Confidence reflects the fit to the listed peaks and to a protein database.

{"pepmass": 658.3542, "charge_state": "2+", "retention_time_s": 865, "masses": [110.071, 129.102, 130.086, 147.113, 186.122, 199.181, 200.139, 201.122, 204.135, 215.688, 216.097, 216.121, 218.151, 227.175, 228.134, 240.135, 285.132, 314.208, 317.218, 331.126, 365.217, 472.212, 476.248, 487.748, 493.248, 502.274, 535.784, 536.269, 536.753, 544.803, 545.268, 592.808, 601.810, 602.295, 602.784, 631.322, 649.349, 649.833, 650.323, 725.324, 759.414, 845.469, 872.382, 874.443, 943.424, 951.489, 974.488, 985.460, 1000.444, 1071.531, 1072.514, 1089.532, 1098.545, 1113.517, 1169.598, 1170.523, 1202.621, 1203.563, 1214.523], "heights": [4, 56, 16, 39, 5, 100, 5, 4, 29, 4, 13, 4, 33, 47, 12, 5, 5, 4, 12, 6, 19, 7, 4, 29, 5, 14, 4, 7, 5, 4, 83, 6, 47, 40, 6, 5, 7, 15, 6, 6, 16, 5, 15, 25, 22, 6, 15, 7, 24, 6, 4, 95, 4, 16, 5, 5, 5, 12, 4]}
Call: ILSQDKEHFAK (very strong)
PTMs: none | Elemental formula: C59H94N16O18 | Mass error: +0.5 ppm | Matched intensity: 71% | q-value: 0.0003 | Observed mass: 1314.694 Da | Stretches of unproven order: none
Fragment annotation:
  147.113 y1 +K
  218.151 y2 +A
  365.217 y3 +F
  502.274 y4 +H
  631.322 y5 +E
  759.414 y6 +K
  874.443 y7 +D
  1089.532 y9 +SQ
  545.268 y9²⁺
  1202.621 y10 +L
  601.810 y10²⁺
  227.175 b2 +IL
  314.208 b3 +S
  951.489 b8
  476.248 b8²⁺
  1098.545 b9 +F
  1169.598 b10 +A
  129.102 y1-H2O
  130.086 y1-NH3
  200.139 y2-H2O
  201.122 y2-NH3
  985.460 y8-NH3
  493.248 y8-NH3²⁺
  1071.531 y9-H2O
  1072.514 y9-NH3
  536.269 y9-H2O²⁺
  536.753 y9-NH3²⁺
  592.808 y10-H2O²⁺
  199.181 a2
  649.349 parent-H2O²⁺
  649.833 parent-NH3²⁺
  216.097 int. SQ
  285.132 int. HF
  331.126 int. SQD
  110.071 Imm-H

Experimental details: Cleavage enzyme: trypsin. Acquisition instrument: Q Exactive HF.